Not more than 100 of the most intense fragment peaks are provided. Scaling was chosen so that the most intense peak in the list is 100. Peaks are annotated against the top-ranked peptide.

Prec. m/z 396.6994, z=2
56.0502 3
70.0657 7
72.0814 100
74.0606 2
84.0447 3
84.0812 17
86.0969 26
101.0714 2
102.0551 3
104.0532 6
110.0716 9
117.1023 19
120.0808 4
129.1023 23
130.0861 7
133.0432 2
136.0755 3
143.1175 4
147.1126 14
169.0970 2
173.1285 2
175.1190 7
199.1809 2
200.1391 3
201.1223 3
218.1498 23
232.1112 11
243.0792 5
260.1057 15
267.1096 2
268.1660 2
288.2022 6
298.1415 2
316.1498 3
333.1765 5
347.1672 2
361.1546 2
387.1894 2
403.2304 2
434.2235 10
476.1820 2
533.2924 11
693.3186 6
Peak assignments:
- 147.1126: y(1)
- 218.1498: y(2)
- 333.1765: y(3)
- 434.2235: y(4)
- 533.2924: y(5)
- 693.3186: y(6)
- 347.1672: y(6)^2
- 260.1057: b(2)
- 129.1023: y(1)-18
- 130.0861: y(1)-17
- 200.1391: y(2)-18
- 201.1223: y(2)-17
- 316.1498: y(3)-17
- 232.1112: a(2)
- 361.1546: int. C[Carbamidomethyl]VT
- 387.1894: int. VTDA
- 476.1820: int. C[Carbamidomethyl]VTD
- 72.0814: immonium V
- 74.0606: immonium T
- 84.0812: immonium K-17
- 133.0432: immonium C(cam)
Sequence: VC[Carbamidomethyl]VTDAK (confidence 99%)
Mods: carbamidomethylation on C2
Chemical formula: C32H57N9O12S
Error: -0.6 ppm
Share of listed intensity explained: 69%
Backbone bonds with an ion: 6 of 6
Precursor neutral mass: 791.384 Da
Order not shown by the fragments: none

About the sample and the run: The study compares short-read, long-read and hybrid metagenomic assemblies for gene and protein prediction. For one human fecal sample from a healthy volunteer, metatranscriptomic and metaproteomic data were used to check the metagenome-based protein predictions. The single metaproteomic run is searched against the predicted protein databases. Sample conditions: organism: human gut metagenome; material: feces; clinical group: healthy; extract: protein fraction from sequential DNA/RNA/protein extraction, in-gel tryptic digest. The digest was prepared with trypsin. Note that the instrument was Q Exactive HF.